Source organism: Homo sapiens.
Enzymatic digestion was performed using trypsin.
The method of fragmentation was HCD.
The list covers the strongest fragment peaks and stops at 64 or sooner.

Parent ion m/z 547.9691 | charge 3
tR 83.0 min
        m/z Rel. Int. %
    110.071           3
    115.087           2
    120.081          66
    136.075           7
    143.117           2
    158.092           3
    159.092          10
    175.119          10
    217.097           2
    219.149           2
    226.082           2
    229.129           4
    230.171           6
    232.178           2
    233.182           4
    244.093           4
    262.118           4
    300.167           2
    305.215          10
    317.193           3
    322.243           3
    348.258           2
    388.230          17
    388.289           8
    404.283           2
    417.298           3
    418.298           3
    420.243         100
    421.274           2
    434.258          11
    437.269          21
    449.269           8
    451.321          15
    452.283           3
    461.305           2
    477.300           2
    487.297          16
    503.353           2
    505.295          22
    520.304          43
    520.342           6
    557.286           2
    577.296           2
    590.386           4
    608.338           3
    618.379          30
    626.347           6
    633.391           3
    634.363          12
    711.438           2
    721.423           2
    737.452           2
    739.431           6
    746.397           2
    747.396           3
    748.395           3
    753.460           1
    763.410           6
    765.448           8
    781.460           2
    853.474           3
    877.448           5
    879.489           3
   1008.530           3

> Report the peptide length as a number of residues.
12 residues in total.

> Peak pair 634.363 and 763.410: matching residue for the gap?
Gap: 129.047 | Match: glutamate (E) | Residue mass: 129.043

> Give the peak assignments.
{"imm(F)": 120.081, "y1-17": 158.092, "y1": 175.119, "NE-18 internal": 226.082, "y2-17": 229.129, "NE internal": 244.093, "FN internal": 262.118, "y3-17": 300.167, "cleaved tag": 305.215, "y3": 317.193, "y4": 388.230, "b1": 434.258, "a2": 477.300, "y5": 487.297, "b2": 505.295, "a3": 590.386, "b3": 618.379, "y6": 634.363, "a4": 737.452, "y7": 763.410, "b4": 765.448, "y8": 877.448, "b5": 879.489, "b6": 1008.530}

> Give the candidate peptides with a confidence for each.
[TMTpro]-EALFNEFVAAAR - 99%

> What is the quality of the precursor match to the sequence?
Calculated m/z 547.9688 implies an error of +0.5 ppm.

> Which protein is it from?
Transcription elongation regulator 1 (TCERG1, O14776), residues 770 to 781.